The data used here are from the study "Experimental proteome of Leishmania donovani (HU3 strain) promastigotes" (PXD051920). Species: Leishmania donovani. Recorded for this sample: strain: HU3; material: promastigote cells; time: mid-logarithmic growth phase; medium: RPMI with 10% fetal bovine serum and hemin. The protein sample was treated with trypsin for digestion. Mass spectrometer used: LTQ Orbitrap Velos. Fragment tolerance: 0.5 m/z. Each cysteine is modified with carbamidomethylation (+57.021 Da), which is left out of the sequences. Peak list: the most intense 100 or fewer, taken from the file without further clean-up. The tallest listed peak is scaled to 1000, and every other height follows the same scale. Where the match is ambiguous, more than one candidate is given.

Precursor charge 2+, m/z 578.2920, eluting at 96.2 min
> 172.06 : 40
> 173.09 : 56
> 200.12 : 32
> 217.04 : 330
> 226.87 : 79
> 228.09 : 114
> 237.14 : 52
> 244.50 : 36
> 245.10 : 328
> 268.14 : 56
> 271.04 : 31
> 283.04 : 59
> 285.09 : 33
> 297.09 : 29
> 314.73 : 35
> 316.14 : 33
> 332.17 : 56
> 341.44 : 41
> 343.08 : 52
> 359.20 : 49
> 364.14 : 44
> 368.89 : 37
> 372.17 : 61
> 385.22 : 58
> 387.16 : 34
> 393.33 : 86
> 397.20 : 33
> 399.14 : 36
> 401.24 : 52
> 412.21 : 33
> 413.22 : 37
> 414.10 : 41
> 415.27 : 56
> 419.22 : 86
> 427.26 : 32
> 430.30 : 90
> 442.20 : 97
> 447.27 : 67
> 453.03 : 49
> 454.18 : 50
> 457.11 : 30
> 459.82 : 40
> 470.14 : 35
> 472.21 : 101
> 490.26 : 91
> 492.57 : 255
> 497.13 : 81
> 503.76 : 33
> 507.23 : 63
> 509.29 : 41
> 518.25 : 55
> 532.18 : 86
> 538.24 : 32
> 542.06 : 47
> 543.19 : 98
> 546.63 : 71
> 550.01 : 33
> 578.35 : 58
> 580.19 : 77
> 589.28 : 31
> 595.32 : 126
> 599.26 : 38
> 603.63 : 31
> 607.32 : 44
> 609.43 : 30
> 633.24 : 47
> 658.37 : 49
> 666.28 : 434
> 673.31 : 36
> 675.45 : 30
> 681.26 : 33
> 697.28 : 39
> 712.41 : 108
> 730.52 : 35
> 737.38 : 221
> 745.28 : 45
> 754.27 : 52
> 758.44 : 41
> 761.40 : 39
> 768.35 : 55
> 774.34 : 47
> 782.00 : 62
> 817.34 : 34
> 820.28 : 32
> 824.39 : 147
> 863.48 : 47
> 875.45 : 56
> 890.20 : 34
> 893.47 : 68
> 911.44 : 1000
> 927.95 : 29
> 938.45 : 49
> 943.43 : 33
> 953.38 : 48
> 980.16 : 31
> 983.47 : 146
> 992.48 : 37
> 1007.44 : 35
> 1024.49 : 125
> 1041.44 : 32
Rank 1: MLSSAASDFVK
Estimated probability: 0.99
PTMs: none
Share of listed intensity explained: 46%
Order taken from the database: S7-D8, F9-K11
Peak annotations:
mz,ion
217.04,a2
228.09,y2-H2O or b2-NH3
245.10,b2
332.17,b3
393.33,y3
401.24,b4-H2O
419.22,b4
472.21,b5-H2O
490.26,b5
543.19,b6-H2O
595.32,y5
666.28,y6
737.38,y7
745.28,b8-H2O
824.39,y8
893.47,y9-H2O
911.44,y9
1024.49,y10